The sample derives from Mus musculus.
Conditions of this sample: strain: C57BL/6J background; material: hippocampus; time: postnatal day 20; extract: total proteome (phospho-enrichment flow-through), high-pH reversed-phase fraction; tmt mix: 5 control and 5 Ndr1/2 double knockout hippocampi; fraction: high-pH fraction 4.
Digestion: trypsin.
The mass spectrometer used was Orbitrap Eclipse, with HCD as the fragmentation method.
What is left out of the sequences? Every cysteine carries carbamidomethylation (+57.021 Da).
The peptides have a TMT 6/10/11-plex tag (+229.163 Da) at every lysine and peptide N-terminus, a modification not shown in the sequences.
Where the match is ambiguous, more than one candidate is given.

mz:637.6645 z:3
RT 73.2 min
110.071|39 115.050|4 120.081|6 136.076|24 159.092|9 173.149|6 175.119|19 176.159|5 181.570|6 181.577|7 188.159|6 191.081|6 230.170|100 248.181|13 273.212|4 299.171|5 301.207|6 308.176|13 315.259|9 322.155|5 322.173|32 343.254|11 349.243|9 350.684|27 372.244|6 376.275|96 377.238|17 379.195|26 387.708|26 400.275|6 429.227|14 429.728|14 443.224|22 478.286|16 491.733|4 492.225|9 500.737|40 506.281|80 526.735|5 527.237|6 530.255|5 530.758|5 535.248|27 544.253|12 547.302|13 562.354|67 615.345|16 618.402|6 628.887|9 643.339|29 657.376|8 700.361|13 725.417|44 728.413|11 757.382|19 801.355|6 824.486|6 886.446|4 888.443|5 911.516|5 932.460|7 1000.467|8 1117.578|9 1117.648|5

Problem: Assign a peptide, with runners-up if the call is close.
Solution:
- FEHGGQDSVYWK | 99%

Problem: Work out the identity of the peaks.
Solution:
110.071 immonium H
115.050 GG internal
120.081 immonium F
136.076 immonium Y
159.092 immonium W
230.170 cleaved tag
322.173 b3++
349.243 a1
350.684 b4++
376.275 y1
377.238 b1
379.195 b5++
443.224 b6++
478.286 a2
491.733 b7-H2O++
492.225 b7-NH3++
500.737 b7++
506.281 b2
535.248 b8-H2O++
544.253 b8++
562.354 y2
615.345 a3
643.339 b3
700.361 b4
725.417 y3
757.382 b5
824.486 y4
911.516 y5
1000.467 b7
Likely also present: LGVNDCVLR [z=2] - y1 175.119, b2 400.275, y4 547.302, b5 728.413, b6 888.443, y8 932.460